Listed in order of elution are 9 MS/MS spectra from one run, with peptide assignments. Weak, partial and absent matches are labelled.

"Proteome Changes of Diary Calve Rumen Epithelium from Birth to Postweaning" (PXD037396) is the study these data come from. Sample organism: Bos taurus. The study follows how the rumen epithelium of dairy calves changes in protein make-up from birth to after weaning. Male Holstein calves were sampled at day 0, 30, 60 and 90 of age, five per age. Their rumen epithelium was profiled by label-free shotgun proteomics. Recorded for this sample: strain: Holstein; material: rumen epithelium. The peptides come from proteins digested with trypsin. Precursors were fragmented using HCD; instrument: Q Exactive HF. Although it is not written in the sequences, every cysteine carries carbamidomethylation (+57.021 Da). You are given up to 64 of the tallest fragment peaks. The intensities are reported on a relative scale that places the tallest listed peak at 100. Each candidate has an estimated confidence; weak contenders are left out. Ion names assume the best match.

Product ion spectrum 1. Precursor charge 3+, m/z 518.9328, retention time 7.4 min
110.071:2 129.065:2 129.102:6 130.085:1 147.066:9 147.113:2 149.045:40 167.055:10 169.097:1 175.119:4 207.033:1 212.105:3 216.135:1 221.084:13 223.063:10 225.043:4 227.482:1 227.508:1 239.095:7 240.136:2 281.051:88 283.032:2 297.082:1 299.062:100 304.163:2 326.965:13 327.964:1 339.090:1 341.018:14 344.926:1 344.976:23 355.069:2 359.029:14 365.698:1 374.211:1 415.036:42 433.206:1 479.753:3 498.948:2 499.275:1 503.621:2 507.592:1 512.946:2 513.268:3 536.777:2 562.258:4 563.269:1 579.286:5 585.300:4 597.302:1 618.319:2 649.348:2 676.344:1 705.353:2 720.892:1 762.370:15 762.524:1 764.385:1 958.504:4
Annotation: y1 at 175.119 | y2 at 304.163 | y3 at 433.206 | y9^2 at 479.753 | y10^2 at 536.777 | b5-H2O at 579.286 | y11^2 at 585.300 | b5 at 597.302 | y5 at 618.319 | y12^2 at 649.348 | b6-H2O at 676.344 | y6 at 705.353 | y7 at 762.370 | y9 at 958.504
Ranked matches:
#1 EQKPNPVGSGKEER (confidence 90%)
Formula: C64H107N21O24

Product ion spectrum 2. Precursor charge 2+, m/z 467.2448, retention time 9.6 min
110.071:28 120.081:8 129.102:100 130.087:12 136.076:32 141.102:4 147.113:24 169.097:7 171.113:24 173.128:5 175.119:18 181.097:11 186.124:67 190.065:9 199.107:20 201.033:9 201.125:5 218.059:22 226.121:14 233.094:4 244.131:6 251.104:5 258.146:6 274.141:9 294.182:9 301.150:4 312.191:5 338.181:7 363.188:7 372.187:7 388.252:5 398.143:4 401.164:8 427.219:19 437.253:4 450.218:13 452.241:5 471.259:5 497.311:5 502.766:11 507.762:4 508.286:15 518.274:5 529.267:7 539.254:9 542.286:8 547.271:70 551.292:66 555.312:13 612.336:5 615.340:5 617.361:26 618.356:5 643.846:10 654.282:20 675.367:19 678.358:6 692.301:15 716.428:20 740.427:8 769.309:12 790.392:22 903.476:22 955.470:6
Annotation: y1-H2O at 129.102 | y1-NH3 at 130.087 | y1 at 147.113 | a2 at 190.065 | b2 at 218.059 | y4 at 388.252 | y6 at 617.361 | y7 at 716.428
Ranked matches:
#1 GCVTQAAVK (confidence 90%)
Formula: C38H68N12O13S

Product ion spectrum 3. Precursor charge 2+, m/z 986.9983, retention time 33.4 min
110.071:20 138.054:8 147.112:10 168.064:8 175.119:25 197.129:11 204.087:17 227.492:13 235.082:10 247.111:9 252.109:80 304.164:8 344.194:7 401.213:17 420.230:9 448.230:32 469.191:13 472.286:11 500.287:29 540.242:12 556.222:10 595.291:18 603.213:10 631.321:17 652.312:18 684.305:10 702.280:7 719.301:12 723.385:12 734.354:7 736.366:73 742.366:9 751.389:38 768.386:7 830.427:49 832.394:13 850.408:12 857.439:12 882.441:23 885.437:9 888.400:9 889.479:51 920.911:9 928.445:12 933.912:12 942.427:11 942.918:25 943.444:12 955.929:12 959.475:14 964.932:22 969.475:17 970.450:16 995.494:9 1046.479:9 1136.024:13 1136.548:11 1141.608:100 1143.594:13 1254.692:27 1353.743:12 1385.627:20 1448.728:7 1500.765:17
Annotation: y1 at 147.112 | internal PEEEA at 556.222 | b6-NH3 at 603.213 | b7-NH3 at 702.280 | b7 at 719.301 | b8-CH4SO at 768.386 | y7 at 830.427 | b8 at 832.394 | y10 at 1141.608 | b11 at 1143.594 | y11 at 1254.692 | y12 at 1353.743
Ranked matches:
#1 NGDSVM(ox)VLPTIPEEEAKK (confidence 90%)
Formula: C84H141N21O31S

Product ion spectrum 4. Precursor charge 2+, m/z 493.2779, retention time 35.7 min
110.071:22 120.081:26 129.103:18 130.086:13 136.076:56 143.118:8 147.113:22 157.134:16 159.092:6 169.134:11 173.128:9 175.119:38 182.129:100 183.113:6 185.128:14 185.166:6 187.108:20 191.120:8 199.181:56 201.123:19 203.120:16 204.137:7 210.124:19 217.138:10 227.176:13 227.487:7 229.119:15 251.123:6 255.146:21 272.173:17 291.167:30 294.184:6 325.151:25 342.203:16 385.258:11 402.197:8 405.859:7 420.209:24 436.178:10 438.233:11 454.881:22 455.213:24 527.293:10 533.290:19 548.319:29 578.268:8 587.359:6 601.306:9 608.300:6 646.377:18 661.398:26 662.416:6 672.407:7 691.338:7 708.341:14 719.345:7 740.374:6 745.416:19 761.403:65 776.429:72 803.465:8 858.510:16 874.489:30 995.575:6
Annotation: y1 at 175.119 | y2-NH3 at 255.146 | y2 at 272.173
Ranked matches:
#1 KGLGDSRPR (confidence 50%)

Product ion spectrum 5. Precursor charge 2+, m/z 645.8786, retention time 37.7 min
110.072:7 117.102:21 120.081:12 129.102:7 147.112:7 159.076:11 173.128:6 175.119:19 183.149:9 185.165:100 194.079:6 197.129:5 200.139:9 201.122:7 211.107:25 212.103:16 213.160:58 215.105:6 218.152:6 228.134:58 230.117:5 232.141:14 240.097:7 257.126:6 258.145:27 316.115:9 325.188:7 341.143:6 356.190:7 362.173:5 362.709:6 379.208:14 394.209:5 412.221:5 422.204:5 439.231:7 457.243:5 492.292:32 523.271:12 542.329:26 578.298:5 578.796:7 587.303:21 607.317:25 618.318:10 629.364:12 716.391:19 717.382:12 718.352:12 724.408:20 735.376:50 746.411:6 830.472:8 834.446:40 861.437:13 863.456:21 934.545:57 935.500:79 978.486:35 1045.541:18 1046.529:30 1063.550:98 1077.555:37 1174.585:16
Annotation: b2 at 159.076 | y1 at 175.119 | b3 at 258.145 | y6^2 at 362.709 | y6 at 724.408 | y8 at 934.545
Ranked matches:
#1 SAVVPLPLQNPR (confidence 90%)
Formula: C58H99N17O16

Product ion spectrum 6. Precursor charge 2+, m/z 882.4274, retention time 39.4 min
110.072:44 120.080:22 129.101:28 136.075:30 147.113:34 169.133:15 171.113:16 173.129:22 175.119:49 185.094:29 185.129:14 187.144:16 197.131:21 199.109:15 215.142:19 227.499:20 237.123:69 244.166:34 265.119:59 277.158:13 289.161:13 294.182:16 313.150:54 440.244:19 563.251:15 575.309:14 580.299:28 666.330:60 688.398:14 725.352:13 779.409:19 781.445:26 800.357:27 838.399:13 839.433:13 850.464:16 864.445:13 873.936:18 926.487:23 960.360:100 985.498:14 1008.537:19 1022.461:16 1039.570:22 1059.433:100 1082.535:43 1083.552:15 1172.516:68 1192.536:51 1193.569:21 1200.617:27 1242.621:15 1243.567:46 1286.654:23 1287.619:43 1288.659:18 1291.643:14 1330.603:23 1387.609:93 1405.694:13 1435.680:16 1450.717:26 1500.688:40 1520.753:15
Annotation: immonium H at 110.072 | immonium F at 120.080 | immonium Y at 136.075 | y1 at 175.119 | y3 at 289.161 | y6 at 580.299 | y10 at 1008.537 | y12 at 1242.621 | y13 at 1405.694
Ranked matches:
#1 SGDVYSFSVLEPHGGGR (confidence 90%)
Formula: C77H114N22O26
Likely co-fragmented peptide: TYLGSALVCTCYGGSR, 2+, precursor 882.91. Ions: b2 at 265.119 | y9 at 1059.433 | y10 at 1172.516 | y11 at 1243.567 | y13 at 1387.609

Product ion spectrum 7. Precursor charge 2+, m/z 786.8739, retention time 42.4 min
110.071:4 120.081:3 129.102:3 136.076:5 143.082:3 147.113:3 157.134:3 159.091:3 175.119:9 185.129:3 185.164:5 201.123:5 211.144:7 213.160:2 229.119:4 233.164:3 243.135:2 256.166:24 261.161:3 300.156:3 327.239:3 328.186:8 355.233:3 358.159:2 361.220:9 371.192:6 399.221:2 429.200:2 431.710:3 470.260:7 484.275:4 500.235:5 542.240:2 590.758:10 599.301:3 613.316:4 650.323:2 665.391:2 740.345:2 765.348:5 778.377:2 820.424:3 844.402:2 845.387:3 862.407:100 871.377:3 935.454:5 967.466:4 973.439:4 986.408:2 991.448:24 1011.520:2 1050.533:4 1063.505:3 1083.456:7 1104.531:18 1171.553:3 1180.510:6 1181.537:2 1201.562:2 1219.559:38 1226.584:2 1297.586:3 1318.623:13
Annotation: immonium F at 120.081 | y1-H2O at 129.102 | y1 at 147.113 | a2 at 157.134 | b2 at 185.129 | y11 at 967.466 | y13 at 1171.553
Ranked matches:
#1 AIGCGFGSSGGSSSTIK (confidence 90%)
Formula: C64H105N19O25S
Likely co-fragmented peptide: AALVDLEPGTMDSVR, 2+, precursor 787.40. Ions: b2 at 143.082 | y1 at 175.119 | b3 at 256.166 | b4 at 355.233 | y3 at 361.220 | b5 at 470.260 | y8 at 862.407 | y9 at 991.448 | y10 at 1104.531 | y11 at 1219.559 | y12 at 1318.623

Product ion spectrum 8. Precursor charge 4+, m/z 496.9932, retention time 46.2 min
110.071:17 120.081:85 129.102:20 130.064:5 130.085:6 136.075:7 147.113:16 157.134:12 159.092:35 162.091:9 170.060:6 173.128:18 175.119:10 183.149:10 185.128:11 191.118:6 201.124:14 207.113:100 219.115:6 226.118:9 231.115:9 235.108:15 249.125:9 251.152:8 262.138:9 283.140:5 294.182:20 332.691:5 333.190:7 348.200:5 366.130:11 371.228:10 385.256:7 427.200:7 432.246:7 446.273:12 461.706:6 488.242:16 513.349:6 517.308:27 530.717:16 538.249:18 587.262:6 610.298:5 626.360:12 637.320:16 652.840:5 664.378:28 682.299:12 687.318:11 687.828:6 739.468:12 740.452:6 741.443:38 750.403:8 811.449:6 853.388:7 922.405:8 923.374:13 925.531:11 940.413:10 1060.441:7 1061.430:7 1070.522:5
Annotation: immonium H at 110.071 | immonium F at 120.081 | y1-H2O at 129.102 | y1-NH3 at 130.085 | y1 at 147.113 | a2 at 207.113 | b2 at 235.108 | y6^2 at 332.691 | y4 at 446.273 | y5 at 517.308 | internal PLHFD at 610.298 | y6 at 664.378 | y7 at 811.449
Ranked matches:
#1 SFPLHFDENSFFAGNKK (confidence 90%)
Formula: C93H129N23O26

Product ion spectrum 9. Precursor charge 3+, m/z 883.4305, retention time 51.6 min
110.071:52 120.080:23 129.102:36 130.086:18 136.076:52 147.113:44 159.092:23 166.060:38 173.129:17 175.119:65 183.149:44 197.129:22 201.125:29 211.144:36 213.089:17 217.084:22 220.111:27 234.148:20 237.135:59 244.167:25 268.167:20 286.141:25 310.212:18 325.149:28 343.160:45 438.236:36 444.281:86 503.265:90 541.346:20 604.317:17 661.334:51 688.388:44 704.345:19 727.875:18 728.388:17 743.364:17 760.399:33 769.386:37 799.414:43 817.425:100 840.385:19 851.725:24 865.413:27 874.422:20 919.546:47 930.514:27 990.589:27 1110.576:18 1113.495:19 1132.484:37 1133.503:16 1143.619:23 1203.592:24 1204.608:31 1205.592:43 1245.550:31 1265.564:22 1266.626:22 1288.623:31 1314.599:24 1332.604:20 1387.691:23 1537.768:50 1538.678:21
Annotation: y1-H2O at 129.102 | y1-NH3 at 130.086 | immonium Y at 136.076 | y1 at 147.113 | internal LGD at 286.141 | y5 at 503.265 | y6 at 604.317 | y7 at 661.334 | y8-NH3 at 743.364 | y8 at 760.399 | y9-H2O at 799.414 | y9 at 817.425 | b7 at 840.385 | y10 at 930.514 | y22-H2O^2 at 1113.495 | b9 at 1132.484 | y13 at 1203.592 | b10 at 1245.550 | b11-H2O at 1314.599 | b11 at 1332.604
Ranked matches:
#1 KLYSMGCYEISLGDTIGVGTPGAMK (confidence 99%)
Formula: C115H186N28O37S3